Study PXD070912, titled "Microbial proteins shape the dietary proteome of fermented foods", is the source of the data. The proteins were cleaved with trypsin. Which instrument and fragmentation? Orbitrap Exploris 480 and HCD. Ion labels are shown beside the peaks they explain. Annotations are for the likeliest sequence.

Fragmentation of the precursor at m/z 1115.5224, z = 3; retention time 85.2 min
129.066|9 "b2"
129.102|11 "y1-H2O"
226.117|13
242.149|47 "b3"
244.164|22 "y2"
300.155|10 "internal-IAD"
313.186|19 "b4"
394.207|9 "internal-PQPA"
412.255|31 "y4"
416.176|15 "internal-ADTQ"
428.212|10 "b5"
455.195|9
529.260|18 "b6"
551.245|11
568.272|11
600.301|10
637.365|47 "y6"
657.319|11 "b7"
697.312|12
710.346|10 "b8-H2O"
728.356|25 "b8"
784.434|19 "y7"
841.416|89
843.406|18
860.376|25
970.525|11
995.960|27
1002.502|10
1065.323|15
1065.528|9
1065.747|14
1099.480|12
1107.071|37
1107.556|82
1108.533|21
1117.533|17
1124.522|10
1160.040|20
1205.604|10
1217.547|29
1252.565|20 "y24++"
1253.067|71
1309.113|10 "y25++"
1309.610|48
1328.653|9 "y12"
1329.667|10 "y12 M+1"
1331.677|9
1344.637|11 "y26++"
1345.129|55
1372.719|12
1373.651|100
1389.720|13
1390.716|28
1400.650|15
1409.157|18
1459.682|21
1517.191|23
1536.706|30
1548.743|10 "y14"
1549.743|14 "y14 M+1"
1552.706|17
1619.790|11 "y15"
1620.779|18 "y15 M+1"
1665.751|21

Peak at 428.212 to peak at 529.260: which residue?
Taking the difference yields 101.048, in agreement with threonine (T), residue mass 101.048.

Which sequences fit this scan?
- GAIADTQAIADAC[Carbamidomethyl]SSGHVAGYSGDVWFPQPAPK, 0.99